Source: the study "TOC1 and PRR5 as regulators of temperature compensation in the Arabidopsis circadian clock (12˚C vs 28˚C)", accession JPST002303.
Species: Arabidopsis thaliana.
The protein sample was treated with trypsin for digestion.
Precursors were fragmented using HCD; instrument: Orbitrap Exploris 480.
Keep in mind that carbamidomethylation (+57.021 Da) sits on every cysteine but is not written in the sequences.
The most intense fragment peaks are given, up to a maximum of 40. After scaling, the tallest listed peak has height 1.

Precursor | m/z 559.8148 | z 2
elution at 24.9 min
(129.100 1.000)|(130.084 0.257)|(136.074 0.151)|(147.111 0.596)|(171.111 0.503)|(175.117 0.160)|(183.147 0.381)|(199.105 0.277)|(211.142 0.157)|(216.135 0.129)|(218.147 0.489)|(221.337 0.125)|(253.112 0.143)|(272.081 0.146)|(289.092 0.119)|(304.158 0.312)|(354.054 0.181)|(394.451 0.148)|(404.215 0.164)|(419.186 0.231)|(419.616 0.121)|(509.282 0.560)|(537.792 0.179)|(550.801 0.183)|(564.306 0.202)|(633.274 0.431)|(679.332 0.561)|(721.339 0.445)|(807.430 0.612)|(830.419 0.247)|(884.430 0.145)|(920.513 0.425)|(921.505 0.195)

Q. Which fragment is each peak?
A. y1 (147.111), y2 (218.147), y6 (564.306), y7 (679.332), y8 (807.430), y8^2 (404.215), y9 (920.513), y10^2 (509.282), b2 (199.105), y1-H2O (129.100), y1-NH3 (130.084), b9-NH3 (884.430), a2 (171.111), p-H2O^2 (550.801), internal PL-CO (183.147), internal PL (211.142)

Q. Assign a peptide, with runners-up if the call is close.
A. TPLKDGFAAAK
How sure: 0.99
Other possibilities: none

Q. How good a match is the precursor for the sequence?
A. A theoretical m/z of 559.8139 puts the error at +1.7 ppm.

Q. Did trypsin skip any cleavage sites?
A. n = 1; after K4.